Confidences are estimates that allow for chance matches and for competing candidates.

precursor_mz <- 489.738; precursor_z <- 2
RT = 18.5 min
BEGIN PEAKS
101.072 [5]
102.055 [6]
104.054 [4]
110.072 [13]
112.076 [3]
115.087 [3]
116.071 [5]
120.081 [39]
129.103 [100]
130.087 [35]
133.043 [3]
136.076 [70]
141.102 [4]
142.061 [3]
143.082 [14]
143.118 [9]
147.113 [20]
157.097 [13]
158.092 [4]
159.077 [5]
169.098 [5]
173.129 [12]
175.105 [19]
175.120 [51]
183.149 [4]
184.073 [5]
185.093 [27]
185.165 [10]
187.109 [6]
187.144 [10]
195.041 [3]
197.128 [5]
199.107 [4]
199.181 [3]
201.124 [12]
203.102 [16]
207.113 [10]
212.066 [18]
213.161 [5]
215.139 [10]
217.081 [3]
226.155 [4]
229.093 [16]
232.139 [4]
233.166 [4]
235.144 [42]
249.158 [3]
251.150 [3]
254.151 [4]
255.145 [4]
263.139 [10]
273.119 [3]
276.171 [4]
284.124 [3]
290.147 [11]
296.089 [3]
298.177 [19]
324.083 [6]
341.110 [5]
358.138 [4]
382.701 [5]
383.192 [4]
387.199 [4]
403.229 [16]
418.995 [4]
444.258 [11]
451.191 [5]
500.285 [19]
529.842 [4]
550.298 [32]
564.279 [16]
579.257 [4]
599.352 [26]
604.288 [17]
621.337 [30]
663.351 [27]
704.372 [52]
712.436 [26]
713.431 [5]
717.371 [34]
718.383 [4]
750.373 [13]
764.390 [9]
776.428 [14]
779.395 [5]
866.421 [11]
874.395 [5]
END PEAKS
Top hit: NNEAFLDR (0.99)
PTMs: none
Molecular formula: C41H63N13O15
Calculated mass: 977.4567 Da
Precursor neutral mass: 977.461 Da
Order taken from the database: none
Marked peaks: y1 175.120, y2 290.147, y3 403.229, y4 550.298, y5 621.337, y6 750.373, b2 229.093, b3 358.138, y1-NH3 158.092, y2-NH3 273.119, b2-NH3 212.066, b3-NH3 341.110, imm E 102.055, imm F 120.081

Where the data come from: Digestion enzyme: trypsin. Instrument: Q Exactive, HCD.